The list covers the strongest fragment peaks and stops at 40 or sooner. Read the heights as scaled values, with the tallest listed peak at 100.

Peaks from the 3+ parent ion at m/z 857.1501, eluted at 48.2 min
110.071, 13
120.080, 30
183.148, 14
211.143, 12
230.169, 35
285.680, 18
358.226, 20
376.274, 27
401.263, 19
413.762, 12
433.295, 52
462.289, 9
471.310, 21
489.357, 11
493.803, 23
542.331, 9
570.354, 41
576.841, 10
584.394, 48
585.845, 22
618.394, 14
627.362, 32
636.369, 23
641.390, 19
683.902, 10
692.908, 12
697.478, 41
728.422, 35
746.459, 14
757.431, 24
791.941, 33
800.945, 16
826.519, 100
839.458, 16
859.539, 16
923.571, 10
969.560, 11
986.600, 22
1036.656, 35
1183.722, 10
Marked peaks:
376.274: y1
433.295: y2
570.354: y3
285.680: y3++
641.390: y4
728.422: y5
969.560: y7
358.226: b1
471.310: b2
584.394: b3
697.478: b4
826.519: b5
923.571: b6
1036.656: b7
1183.722: b8
839.458: y6-NH3
183.148: internal PI-CO
211.143: internal PI
110.071: immonium H
120.080: immonium F
230.169: tag ion
Shortlist:
1. (tmt)-QILIEPIFAQW(diox)IQSAHGK(tmt) (prob. 85%)
2. other (prob. 15%)
Formula: C114[13C]8H191N27[15N]2O31
Calculated mass: 2568.4470 Da
Mass error: -7.2 ppm
Explained intensity: 65%
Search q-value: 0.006
Order not shown by the fragments: A9-W11, I12-Q13

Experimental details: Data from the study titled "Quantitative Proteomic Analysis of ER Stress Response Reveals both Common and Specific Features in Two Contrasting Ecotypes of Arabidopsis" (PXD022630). Organism: Arabidopsis thaliana. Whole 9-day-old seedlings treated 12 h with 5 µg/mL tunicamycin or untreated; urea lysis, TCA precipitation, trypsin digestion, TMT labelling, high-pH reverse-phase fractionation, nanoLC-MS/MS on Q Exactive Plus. Sample details: material: whole seedlings. Protease used: trypsin. The spectra were recorded with HCD fragmentation.